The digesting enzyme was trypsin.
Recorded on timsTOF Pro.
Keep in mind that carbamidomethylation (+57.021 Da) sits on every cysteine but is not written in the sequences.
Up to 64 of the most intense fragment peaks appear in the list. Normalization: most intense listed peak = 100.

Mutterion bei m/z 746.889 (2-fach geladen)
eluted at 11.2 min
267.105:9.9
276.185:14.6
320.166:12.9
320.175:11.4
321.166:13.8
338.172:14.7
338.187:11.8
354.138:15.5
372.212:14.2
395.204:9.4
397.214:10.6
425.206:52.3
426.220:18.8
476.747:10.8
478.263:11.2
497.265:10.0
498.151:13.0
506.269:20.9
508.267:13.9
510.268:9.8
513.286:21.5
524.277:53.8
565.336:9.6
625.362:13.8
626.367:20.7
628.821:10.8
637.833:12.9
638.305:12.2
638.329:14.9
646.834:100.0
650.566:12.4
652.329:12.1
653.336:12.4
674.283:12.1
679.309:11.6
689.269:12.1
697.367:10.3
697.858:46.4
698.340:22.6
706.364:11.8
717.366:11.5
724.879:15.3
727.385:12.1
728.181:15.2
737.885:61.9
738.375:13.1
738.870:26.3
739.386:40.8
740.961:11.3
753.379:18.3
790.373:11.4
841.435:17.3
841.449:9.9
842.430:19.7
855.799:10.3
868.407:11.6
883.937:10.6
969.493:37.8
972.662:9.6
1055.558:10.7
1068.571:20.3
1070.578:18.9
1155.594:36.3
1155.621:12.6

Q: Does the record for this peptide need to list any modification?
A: None to report.

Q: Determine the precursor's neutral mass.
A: Mass (neutral) 1491.763 Da, computed as (m/z − 1.00728) × 2.

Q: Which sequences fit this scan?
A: VTHSVQTDLSHLR, secure

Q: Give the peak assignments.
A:
b3-H2O: 320.175
b3: 338.187
a4: 397.214
b4: 425.206
y8-NH3(2+): 476.747
b5-H2O: 506.269
b5: 524.277
y5: 625.362
y11-H2O(2+): 637.833
y11-NH3(2+): 638.329
y11(2+): 646.834
b6: 652.329
y12(2+): 697.367
p-H2O(2+): 737.885
p-NH3(2+): 738.375
b7: 753.379
y7: 841.449
b8: 868.407
y8: 969.493
y9: 1068.571
y10: 1155.621

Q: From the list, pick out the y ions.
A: y5, y7, y8, y9, y10, y11 and y12.

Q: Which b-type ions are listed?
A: b3, b4, b5, b6, b7 and b8.

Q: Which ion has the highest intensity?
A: m/z 646.834, ion y11(2+), the last 11 residues (HSVQTDLSHLR), charge 2+.

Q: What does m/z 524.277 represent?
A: That peak, m/z 524.277, is b5: the first 5 residues (VTHSV), charge 1+.